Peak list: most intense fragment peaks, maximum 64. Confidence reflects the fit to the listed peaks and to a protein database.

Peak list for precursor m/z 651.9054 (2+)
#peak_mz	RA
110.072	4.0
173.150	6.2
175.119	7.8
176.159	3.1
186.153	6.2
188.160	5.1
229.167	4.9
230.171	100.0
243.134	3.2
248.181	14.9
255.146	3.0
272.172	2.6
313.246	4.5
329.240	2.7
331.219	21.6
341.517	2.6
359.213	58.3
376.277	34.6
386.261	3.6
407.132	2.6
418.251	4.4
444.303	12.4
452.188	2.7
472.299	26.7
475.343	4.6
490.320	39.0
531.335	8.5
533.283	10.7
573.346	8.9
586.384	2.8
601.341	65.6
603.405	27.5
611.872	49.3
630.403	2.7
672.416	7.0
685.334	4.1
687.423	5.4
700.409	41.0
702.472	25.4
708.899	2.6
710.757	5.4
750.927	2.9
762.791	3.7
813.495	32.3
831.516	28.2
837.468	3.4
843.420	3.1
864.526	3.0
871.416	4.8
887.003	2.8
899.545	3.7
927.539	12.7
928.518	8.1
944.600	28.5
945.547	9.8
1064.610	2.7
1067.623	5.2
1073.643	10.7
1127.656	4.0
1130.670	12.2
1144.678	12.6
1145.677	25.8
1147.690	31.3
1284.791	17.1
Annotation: 376.277 -> y1 | 490.320 -> y2 | 603.405 -> y3 | 702.472 -> y4 | 831.516 -> y5 | 944.600 -> y6 | 359.213 -> b1 | 472.299 -> b2 | 601.341 -> b3 | 700.409 -> b4 | 813.495 -> b5 | 927.539 -> b6 | 331.219 -> a1 | 444.303 -> a2 | 573.346 -> a3 | 672.416 -> a4 | 899.545 -> a6 | 243.134 -> int. IE | 230.171 -> tag ion
Proposed peptides:
* (tmt)-EIEVLNK(tmt) (prob. 99%)
Modifications: a TMT 6/10/11-plex tag on the N-terminus and a TMT 6/10/11-plex tag on K7
Molecular formula: C53[13C]8H105N11[15N]2O17
Monoisotopic mass: 1301.7960 Da
Precursor error: +0.2 ppm
Explained intensity: 63%
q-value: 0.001
Measured neutral mass: 1301.796 Da

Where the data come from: The biological material was derived from Canis lupus familiaris. The sample: strain: MDCK-II. Proteins were subjected to digestion with trypsin. Mass spectrometer: Orbitrap Fusion Lumos.